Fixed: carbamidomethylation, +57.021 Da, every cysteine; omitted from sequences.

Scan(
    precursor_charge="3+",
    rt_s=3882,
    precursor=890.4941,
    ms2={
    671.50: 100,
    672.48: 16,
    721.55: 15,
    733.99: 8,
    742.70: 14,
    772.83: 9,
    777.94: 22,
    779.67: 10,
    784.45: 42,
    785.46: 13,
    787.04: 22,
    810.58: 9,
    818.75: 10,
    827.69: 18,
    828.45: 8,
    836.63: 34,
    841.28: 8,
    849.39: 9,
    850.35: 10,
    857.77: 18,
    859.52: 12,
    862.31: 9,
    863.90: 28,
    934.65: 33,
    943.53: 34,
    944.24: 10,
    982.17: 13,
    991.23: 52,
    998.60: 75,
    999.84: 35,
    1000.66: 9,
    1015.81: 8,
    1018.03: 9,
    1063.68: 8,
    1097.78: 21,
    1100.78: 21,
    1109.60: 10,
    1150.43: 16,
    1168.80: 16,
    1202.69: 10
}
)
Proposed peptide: LSGIVSDQTNSKDGVAVITLPLGGSIK
Estimated probability: 0.90
Mods: none; Formula: C116H201N31O40; Calculated mass: 2668.4647 Da; Matched intensity: 54%; Backbone bonds with an ion: 7 of 26; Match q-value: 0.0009; Neutral mass: 2668.460 Da
Identified fragments:
- y7, 671.50
- y10, 998.60
- y16^2 or y8, 784.45
- b17^2, 836.63
- b19^2, 943.53
- b19-H2O^2, 934.65
- b16^2, 787.04
- b16-H2O^2, 777.94
- y22^2, 1100.78
- y11, 1097.78
- y12, 1168.80
- y23^2, 1150.43
- a12, 1202.69

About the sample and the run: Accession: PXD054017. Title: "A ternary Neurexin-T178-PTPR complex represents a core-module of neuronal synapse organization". Organisms in this study: Mus musculus and Rattus norvegicus. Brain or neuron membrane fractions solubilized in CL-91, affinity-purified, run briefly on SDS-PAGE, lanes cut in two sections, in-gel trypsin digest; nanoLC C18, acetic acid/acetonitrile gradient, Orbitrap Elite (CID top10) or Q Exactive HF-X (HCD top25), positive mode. Sample conditions: material: brain membrane fraction; genotype: NRX3 knockout; treatment: affinity purification with anti-NRX3; method: Orbitrap Elite, CID top10. Digestion enzyme: trypsin. MS2 fragmentation method: CID. Low-resolution MS/MS; allow 0.5 m/z on fragment masses.